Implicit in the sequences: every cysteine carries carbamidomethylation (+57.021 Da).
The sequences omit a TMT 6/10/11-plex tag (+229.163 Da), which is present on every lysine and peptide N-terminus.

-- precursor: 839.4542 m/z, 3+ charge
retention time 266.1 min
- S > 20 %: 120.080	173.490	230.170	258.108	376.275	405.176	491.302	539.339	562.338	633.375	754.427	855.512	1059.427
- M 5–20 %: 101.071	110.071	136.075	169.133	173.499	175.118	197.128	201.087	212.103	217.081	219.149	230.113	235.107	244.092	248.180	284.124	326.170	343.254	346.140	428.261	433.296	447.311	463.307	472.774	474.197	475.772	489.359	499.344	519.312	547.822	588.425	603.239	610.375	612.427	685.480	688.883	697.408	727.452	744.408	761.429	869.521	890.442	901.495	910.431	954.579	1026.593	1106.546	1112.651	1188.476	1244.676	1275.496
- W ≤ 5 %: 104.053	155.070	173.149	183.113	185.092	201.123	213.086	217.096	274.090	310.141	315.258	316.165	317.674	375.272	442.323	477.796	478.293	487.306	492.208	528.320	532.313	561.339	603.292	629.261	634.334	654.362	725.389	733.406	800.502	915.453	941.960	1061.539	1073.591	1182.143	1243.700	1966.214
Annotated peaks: 101.071 is imm Q, 104.053 is imm M, 120.080 is imm F, 136.075 is imm Y, 230.170 is cleaved tag, 315.258 is a1, 343.254 is b1, 376.275 is y1, 442.323 is b2, 499.344 is b3, 539.339 is y2, 610.375 is y3, 612.427 is b4, 697.408 is y4, 727.452 is b5, 754.427 is y5, 855.512 is b6, 901.495 is y6, 954.579 is b7, 1073.591 is y8, 1112.651 is b9, 1243.700 is b10
Best candidate: IVGLDQVTGMAETAFGSAYK
Confidence: near certain, 99%
PTMs: only the fixed ones | Molecular formula: C107[13C]8H184N24[15N]2O34S | Calculated monoisotopic mass: 2515.3398 Da | Mass error: +0.4 ppm | Matched intensity: 37% | Bond coverage: 16 of 19 | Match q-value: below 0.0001 | Precursor neutral mass: 2515.341 Da

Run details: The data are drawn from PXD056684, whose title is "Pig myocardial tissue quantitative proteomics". The sample analysed here came from Sus scrofa domesticus. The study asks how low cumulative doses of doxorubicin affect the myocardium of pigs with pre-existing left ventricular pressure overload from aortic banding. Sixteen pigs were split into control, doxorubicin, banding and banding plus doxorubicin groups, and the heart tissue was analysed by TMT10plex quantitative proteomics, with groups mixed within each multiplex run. Recorded for this sample: strain: Large White; material: myocardial tissue. Protein cleavage by trypsin. Instrument used: Orbitrap Fusion. Fragmentation used: HCD.